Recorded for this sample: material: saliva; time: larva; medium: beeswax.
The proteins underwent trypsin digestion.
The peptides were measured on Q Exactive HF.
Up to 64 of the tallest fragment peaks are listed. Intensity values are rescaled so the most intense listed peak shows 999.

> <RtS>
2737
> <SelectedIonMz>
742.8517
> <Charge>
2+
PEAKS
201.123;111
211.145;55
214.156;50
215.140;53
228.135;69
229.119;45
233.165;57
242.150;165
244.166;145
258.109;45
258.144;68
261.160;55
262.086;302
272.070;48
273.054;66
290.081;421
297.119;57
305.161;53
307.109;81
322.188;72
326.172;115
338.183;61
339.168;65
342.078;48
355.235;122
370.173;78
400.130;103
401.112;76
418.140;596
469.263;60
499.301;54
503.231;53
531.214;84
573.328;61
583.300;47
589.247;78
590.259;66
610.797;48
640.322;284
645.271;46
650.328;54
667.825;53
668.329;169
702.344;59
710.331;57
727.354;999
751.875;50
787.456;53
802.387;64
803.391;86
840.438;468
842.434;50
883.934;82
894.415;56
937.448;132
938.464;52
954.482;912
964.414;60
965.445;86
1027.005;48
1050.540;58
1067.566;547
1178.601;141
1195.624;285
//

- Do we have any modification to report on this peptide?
  Yes, the peptide carries carbamidomethylation on C1.

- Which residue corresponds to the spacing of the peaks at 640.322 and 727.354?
  The spacing comes out at 87.032. That corresponds to serine (S), residue mass 87.032.

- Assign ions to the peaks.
  322.19 y2 +FR, 583.30 y4 +NF, 640.32 y5 +G, 727.35 y6 +S, 840.44 y7 +I, 954.48 y8 +N, 1067.57 y9 +L, 1195.62 y10 +Q, 290.08 b2 +C[Carbamidomethyl]E, 418.14 b3 +Q, 645.27 b5 +LN, 305.16 y2-NH3, 710.33 y6-NH3, 937.45 y8-NH3, 1050.54 y9-NH3, 1178.60 y10-NH3, 272.07 b2-H2O, 400.13 b3-H2O, 401.11 b3-NH3, 262.09 a2, 201.12 int(IS), 214.16 int(QL-CO), 228.14 int(LN), 242.15 int(QL), 258.11 int(EQ), 258.14 int(ISG)

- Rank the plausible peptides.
  C[Carbamidomethyl]EQLNISGNFFR
Conf.: 0.99
Not ruled out: -

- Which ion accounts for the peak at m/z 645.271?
  You are looking at b5 at m/z 645.271, which corresponds to the first 5 residues (CEQLN), charge 1+.

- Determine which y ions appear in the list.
  y2, y4, y5, y6, y7, y8, y9 and y10.

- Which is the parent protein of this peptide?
  Large ribosomal subunit protein uL13 (RpL13A, A0A3G1T1J7), residues 40 to 51.

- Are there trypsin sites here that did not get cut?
  None present.